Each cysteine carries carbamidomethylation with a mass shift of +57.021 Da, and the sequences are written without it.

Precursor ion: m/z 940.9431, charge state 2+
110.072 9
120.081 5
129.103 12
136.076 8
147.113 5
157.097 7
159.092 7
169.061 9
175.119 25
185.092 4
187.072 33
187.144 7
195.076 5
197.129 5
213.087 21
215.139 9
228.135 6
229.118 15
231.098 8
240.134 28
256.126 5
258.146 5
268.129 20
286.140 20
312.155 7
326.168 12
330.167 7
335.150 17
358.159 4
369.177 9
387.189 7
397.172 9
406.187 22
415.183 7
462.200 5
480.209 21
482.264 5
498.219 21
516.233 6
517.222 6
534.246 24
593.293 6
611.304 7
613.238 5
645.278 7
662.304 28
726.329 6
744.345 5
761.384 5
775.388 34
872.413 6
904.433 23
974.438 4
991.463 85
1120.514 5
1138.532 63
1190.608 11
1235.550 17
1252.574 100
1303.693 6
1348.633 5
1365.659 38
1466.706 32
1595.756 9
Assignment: EGVETLNFSELQQACR
Match confidence: very strong
Other possibilities: none
Bonds covered: 14 of 15
From protein: Mitochondrial proton/calcium exchanger protein (LOC118276261, A0A2H1VBJ8)
Location: 327-342
Protein's organism: Spodoptera frugiperda
Neutral mass: 1879.872 Da
Stretches of unproven order: E1-G2
Matched peaks:
ion	m/z
imm. F	120.081
internal-GV-CO	129.103
internal-GV	157.097
b2-H2O	169.061
y1	175.119
b2	187.072
internal-TL-CO	187.144
internal-TL-H2O	197.129
internal-ET-H2O	213.087
internal-TL	215.139
internal-LN	228.135
internal-VE	229.118
internal-ET	231.098
a3	258.146
b3-H2O	268.129
b3	286.140
internal-VET-H2O	312.155
internal-VET	330.167
y2	335.150
a4	387.189
b4-H2O	397.172
y3	406.187
b4	415.183
b5-H2O	498.219
b5	516.233
y4-NH3	517.222
y4	534.246
b6-H2O	611.304
y5-NH3	645.278
y5	662.304
b7-NH3	726.329
y6	775.388
b8-H2O	872.413
y7	904.433
y8-NH3	974.438
y8	991.463
y9-H2O	1120.514
y9	1138.532
y10-NH3	1235.550
y10	1252.574
y11-NH3	1348.633
y11	1365.659
y12	1466.706
y13	1595.756

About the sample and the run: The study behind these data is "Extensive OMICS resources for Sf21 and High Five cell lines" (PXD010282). The study covers Spodoptera frugiperda and Trichoplusia ni. Experimental condition: strain: Sf21; material: cells; extract: tryptic peptides, high pH reversed-phase prefractionated; method: MaxQuant Andromeda peak list, HCD FTMS. Protein cleavage by trypsin. The peak lists were processed by MaxQuant, which moves fragments of known charge to their 1+ m/z.